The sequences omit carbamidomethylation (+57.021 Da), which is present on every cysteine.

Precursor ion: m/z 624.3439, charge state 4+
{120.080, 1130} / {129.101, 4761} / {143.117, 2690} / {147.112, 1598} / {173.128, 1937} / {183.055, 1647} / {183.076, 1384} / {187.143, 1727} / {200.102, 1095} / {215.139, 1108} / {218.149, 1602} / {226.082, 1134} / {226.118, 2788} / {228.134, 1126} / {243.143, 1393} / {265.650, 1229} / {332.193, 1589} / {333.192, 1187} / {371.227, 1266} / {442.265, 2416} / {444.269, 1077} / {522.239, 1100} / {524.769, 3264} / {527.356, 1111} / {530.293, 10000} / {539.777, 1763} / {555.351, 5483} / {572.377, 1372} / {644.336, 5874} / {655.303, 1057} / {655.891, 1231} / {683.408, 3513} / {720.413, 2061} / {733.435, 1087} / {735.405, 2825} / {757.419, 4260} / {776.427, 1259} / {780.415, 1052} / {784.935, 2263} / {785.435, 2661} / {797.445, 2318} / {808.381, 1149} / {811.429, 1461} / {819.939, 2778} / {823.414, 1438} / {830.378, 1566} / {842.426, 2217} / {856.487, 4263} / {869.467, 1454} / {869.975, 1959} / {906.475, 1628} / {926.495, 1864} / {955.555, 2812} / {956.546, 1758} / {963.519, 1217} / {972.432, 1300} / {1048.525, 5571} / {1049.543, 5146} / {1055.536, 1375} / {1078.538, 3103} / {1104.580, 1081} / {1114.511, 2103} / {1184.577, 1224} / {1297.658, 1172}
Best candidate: KLEALQNEEELNKVVINPTNAK
Est. probability: 0.99
Alternatives: nothing close
Mods: none
Theoretical neutral mass: 2493.3439 Da
Mass error: +1.1 ppm
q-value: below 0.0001
Protein match: Sister chromatid cohesion protein 1 (KIW84_050274, A0A9D4WI47)
Protein positions: 252-273
Protein's organism: Pisum sativum
Neutral mass: 2493.346 Da
Order not fixed by the main ion series: K1-E3, N12-K13, P18-T19
Peaks accounted for:
ion	m/z
y_1-H2O	129.101
y_1	147.112
y_2	218.149
int LN	228.134
int NK	243.143
y_5^2	265.650
y_3	332.193
b_3	371.227
b_4	442.265
a_5	527.356
y_5	530.293
b_5	555.351
y_6	644.336
y_12^2	655.891
b_6	683.408
y_13^2	720.413
y_7	757.419
y_14-NH3^2	776.427
b_7-NH3	780.415
y_14^2	784.935
y_14^2+i	785.435
b_7	797.445
b_14-NH3^2	811.429
b_14^2	819.939
y_8	856.487
b_15^2	869.467
b_15^2+i	869.975
y_16^2	906.475
b_8	926.495
y_9	955.555
b_9	1055.536
b_10	1184.577
b_11	1297.658

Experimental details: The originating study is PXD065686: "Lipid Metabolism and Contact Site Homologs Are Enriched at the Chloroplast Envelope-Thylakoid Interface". Sample source (organism): Lathyrus oleraceus. The study asks how lipids move from the chloroplast envelope to the thylakoid membrane, testing for direct membrane contacts. Pea chloroplast membranes were split into inner envelope and thylakoid fractions and then separated on continuous sucrose gradients. Serial gradient fractions were profiled by proteomics to find proteins enriched in an intermediate-density membrane population. The sample: material: chloroplast membrane fraction; extract: sucrose gradient membrane fraction, in-gel tryptic digest. Protease used: trypsin. The instrument used was Orbitrap Eclipse.